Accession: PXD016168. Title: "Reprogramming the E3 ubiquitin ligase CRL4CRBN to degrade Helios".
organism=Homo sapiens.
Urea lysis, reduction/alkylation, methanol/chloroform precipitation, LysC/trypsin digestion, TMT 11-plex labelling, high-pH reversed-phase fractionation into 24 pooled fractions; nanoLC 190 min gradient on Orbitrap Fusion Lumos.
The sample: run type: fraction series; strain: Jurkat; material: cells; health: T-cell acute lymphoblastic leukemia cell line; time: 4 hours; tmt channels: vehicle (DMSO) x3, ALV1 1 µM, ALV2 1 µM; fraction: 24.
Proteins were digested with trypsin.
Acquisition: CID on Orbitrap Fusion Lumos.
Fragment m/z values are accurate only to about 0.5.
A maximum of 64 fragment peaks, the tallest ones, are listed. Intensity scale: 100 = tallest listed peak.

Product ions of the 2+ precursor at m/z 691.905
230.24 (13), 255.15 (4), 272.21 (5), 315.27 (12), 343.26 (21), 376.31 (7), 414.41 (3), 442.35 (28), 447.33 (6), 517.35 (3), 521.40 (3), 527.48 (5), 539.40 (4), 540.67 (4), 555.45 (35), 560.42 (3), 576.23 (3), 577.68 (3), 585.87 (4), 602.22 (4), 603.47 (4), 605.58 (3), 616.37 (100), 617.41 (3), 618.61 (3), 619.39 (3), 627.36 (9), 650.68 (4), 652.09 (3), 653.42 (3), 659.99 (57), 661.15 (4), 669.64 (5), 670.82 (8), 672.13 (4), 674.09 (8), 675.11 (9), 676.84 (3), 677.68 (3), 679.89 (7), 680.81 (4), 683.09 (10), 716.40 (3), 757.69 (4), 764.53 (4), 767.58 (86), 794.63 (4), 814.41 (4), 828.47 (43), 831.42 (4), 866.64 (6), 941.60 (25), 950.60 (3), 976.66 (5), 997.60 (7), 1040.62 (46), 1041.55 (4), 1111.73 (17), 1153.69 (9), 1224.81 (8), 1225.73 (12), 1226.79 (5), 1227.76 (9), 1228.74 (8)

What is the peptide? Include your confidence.
- (+229.16)-IVLPDVMNPR 99%

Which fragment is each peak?
y2-NH3 = 255.15; y2 = 272.21; a1 = 315.27; b1 = 343.26; a2 = 414.41; b2 = 442.35; y4 = 517.35; a3 = 527.48; b3 = 555.45; y5 = 616.37; y5 iso1 = 617.41; precursor-H2O²⁺ = 683.09; b5 = 767.58; y7 = 828.47; b6 = 866.64; y8 = 941.60; b7 = 997.60; y9 = 1040.62; y9 iso1 = 1041.55; b8 = 1111.73

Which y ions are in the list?
y2, y4, y5, y7, y8 and y9.